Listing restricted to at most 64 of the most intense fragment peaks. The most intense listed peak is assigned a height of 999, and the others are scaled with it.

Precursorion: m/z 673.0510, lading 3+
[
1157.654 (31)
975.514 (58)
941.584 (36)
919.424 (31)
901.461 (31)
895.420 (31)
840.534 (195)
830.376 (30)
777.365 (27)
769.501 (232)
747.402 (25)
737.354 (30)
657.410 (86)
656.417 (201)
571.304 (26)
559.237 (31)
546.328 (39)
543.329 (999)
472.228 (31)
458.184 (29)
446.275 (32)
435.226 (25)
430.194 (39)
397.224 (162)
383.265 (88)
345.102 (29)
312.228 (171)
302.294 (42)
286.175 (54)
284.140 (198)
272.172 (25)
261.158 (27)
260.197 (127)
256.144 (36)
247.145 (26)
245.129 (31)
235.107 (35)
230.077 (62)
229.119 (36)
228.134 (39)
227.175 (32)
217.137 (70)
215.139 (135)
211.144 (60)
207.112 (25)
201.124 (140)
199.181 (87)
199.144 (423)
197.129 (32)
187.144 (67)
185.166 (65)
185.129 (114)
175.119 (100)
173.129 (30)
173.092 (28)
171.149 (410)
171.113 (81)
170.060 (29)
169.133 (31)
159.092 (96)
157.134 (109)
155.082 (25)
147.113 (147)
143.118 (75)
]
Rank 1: VVLAYSGGLDTTAIIPWLK
Probability: 0.50
Competing matches: VVLAYSGGLDTTALIPWLK (prob. 0.50)
The sequence fits with Ile and with Leu.
Fragment assignments, assuming the first: 143.118 [internal GL-CO], 147.113 [y1], 155.082 [internal TA-H2O], 157.134 [internal LA-CO], 159.092 [immonium W], 171.113 [internal GL], 171.149 [a2], 173.092 [internal TA], 185.129 [internal LA], 199.144 [b2], 199.181 [internal II-CO], 201.124 [internal LD-CO], 207.112 [internal AY-CO], 211.144 [internal IP], 227.175 [internal II], 228.134 [internal GGL], 229.119 [internal LD], 235.107 [internal AY], 256.144 [internal PW-CO], 260.197 [y2], 284.140 [internal PW], 286.175 [internal TAI], 312.228 [b3], 383.265 [b4], 397.224 [internal IPW], 435.226 [internal LAYS], 446.275 [y3], 543.329 [y4], 546.328 [b5], 656.417 [y5], 747.402 [b8], 769.501 [y6], 840.534 [y7], 941.584 [y8], 975.514 [b10], 1157.654 [y10]

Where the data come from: The digestion used trypsin.